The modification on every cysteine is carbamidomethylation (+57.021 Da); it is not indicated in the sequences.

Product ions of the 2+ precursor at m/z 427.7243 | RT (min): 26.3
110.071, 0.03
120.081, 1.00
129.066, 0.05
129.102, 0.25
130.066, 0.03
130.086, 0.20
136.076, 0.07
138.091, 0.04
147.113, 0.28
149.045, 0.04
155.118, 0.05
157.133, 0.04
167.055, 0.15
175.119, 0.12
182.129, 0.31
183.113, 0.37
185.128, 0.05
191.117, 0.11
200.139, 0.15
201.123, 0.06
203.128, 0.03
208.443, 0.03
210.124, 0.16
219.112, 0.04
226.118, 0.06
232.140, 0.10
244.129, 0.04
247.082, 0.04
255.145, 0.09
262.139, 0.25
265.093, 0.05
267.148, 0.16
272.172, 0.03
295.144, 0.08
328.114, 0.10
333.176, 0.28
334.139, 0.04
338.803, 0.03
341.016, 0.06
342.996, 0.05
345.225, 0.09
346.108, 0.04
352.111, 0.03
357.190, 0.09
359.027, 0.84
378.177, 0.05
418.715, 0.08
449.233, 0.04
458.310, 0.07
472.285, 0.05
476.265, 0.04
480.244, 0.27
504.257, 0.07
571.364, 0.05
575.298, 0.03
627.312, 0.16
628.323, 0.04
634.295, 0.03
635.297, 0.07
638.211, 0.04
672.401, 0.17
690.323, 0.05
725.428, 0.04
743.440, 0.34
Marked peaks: 147.113: y1 +K | 262.139: y2 +D | 333.176: y3 +A | 480.244: y4 +F | 627.312: y5 +F | 129.102: y1-18 | 130.086: y1-17 | 244.129: y2-18 | 210.124: b2-18 | 357.190: b3-18 | 504.257: b4-18 | 575.298: b5-18 | 690.323: b6-18 | 200.139: a2 | 418.715: p-18(2+) | 334.139: internal-FAD | 120.081: immonium F
Candidate: QVFFADK - near certain, 99%
PTMs: none | Elemental formula: C41H59N9O11 | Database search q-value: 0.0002 | Order not fixed by the main ion series: Q1-V2

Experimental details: Digestion was done with trypsin. Data were collected with HCD fragmentation on Q Exactive.